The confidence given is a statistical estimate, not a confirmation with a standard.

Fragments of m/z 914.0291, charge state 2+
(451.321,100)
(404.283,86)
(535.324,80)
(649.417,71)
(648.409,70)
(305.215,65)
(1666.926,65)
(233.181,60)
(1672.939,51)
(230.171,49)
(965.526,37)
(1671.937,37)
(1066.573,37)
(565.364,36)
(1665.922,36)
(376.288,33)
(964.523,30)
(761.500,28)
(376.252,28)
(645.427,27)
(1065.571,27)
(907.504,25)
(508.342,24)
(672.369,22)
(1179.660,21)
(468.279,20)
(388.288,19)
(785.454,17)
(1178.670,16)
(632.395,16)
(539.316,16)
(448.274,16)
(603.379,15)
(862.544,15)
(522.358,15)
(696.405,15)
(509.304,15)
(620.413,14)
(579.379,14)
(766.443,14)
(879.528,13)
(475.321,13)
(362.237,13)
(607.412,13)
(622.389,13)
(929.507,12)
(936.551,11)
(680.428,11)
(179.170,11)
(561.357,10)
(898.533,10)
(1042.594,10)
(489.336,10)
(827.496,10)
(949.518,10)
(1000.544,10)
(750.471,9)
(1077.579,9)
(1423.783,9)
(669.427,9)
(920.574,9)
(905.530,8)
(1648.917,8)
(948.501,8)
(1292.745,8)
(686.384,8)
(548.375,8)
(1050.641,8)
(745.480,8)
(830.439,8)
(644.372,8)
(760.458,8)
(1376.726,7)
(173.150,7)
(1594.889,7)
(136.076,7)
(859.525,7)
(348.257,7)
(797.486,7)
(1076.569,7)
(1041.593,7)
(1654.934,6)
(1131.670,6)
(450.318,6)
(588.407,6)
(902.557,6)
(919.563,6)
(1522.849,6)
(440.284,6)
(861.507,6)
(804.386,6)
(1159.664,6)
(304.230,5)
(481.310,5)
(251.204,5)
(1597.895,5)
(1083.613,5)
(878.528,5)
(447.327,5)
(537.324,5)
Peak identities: {"tag ion": 305.215, "a1+": 376.288, "b1+": 404.283, "y1+": 451.321, "y2+": 508.342, "b2+": 535.324, "y3+": 565.364, "a3+": 620.413, "b3+": 648.409, "b3+ isotope": 649.417, "y4+": 696.405, "b4+": 761.500, "b5+": 862.544, "y6+": 907.504, "b6+": 919.563, "b6+ isotope": 920.574, "y7+": 964.523, "y7+ isotope": 965.526, "y8+": 1065.571, "y8+ isotope": 1066.573}
Best match: [+304.2071]-VMIITGPNMGGK[+304.2071] at M+1
Confidence in the match: 90%
Not ruled out: none
PTMs: a TMTpro tag on the N-terminus and a TMTpro tag on K12 | Intensity explained: 43% | Bond coverage: 10 of 11 | Species: Homo sapiens | Measured neutral mass: 1826.044 Da (M+1 peak)

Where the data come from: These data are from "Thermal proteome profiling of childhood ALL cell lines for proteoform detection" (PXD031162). The biological source of the sample is Homo sapiens. Conditions of this sample: material: cells; health: childhood B cell precursor acute lymphoblastic leukemia; extract: soluble protein after heat treatment; fraction: 56. The digestion used trypsin. Spectra from Q Exactive HF, fragmentation method HCD.